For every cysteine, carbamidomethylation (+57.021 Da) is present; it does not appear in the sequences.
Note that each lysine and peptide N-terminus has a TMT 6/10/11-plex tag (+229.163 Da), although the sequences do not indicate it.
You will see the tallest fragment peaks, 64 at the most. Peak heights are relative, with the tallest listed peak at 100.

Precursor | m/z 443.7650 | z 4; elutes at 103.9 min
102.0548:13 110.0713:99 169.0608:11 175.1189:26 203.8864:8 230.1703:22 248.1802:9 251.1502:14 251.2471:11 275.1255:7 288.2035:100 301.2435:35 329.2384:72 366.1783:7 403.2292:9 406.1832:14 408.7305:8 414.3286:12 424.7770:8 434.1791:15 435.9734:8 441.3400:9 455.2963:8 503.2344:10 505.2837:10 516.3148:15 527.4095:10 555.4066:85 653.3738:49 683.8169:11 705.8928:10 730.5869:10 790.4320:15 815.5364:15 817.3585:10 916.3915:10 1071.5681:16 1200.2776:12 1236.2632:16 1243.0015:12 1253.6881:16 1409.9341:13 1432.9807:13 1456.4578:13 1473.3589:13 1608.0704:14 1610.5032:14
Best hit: VILIEGGAHHLDLR
Reliability: 99%
Modifications: only the fixed ones | Theoretical neutral mass: 1771.0307 Da | Cleavages seen: 8 of 13 | Taxon: Mytilus galloprovincialis
Assigned peaks:
102.0548: imm(E)
110.0713: imm(H)
175.1189: y1
230.1703: tag ion
251.1502: HL internal
275.1255: HH internal
288.2035: y2
301.2435: a1
329.2384: b1
366.1783: HLD internal
403.2292: y3
414.3286: a2
503.2344: HHLD internal
516.3148: y4
527.4095: a3
555.4066: b3
653.3738: y5
790.4320: y6

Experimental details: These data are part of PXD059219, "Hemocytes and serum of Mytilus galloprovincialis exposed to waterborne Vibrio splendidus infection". Taxonomy: Mytilus galloprovincialis. Mediterranean mussels were challenged with waterborne Vibrio splendidus for 24 hours and hemolymph proteomes were compared with unchallenged controls. Hemocytes and serum were analysed separately, each as a TMT 10-plex of 5 control and 5 infected pools, fractionated into 8 high-pH fractions. Sample conditions: run type: fraction series; material: hemocytes; tmt mix: 5 control and 5 Vibrio splendidus infected pools; fraction: high pH fraction 6. The protease used was trypsin. Note that the instrument was LTQ Orbitrap Elite.